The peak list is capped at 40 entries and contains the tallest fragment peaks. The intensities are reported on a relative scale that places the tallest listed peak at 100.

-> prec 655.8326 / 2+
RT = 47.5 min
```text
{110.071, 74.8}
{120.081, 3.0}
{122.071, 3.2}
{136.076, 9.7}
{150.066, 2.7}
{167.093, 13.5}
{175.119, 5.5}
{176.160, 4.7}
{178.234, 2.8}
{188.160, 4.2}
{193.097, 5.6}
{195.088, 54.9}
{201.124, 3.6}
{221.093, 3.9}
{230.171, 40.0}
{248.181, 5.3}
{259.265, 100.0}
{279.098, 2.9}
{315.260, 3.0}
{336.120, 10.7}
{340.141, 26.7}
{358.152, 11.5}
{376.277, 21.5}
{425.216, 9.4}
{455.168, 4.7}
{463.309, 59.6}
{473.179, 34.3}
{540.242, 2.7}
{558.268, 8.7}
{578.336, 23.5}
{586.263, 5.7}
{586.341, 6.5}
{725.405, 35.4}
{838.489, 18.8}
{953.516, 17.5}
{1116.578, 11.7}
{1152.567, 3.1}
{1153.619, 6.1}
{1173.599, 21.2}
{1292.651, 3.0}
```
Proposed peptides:
#1 HGYDIFDSK[+229.1629] | high
Theoretical neutral mass: 1309.6506 Da
Precursor error: +0.1 ppm
Intensity explained: 76%
Bonds covered: 8 of 8
Protein's organism: Bacillus subtilis
Stretches of unproven order: none
Identified fragments:
```text
{110.071, 74.8} Imm-H
{120.081, 3.0} Imm-F
{122.071, 3.2} ?
{136.076, 9.7} Imm-Y
{150.066, 2.7} ?
{167.093, 13.5} a2
{175.119, 5.5} ?
{176.160, 4.7} ?
{178.234, 2.8} ?
{188.160, 4.2} ?
{193.097, 5.6} int. GY-28
{195.088, 54.9} b2
{201.124, 3.6} ?
{221.093, 3.9} int. GY
{230.171, 40.0} intact tag
{248.181, 5.3} ?
{259.265, 100.0} ?
{279.098, 2.9} int. YD
{315.260, 3.0} ?
{336.120, 10.7} int. GYD
{340.141, 26.7} b3-18
{358.152, 11.5} b3
{376.277, 21.5} y1
{425.216, 9.4} ?
{455.168, 4.7} b4-18
{463.309, 59.6} y2
{473.179, 34.3} b4
{540.242, 2.7} ?
{558.268, 8.7} a5
{578.336, 23.5} y3
{586.263, 5.7} b5
{586.341, 6.5} ?
{725.405, 35.4} y4
{838.489, 18.8} y5
{953.516, 17.5} y6
{1116.578, 11.7} y7
{1152.567, 3.1} ?
{1153.619, 6.1} ?
{1173.599, 21.2} y8
{1292.651, 3.0} ?
```

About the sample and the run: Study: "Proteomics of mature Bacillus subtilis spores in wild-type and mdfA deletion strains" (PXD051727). The analysed material came from Bacillus subtilis PY79. The sample: strain: PY79; material: mature spores; extract: high pH reversed-phase peptide fraction; fraction: 2. The protease used was trypsin. These spectra were measured on Orbitrap Fusion.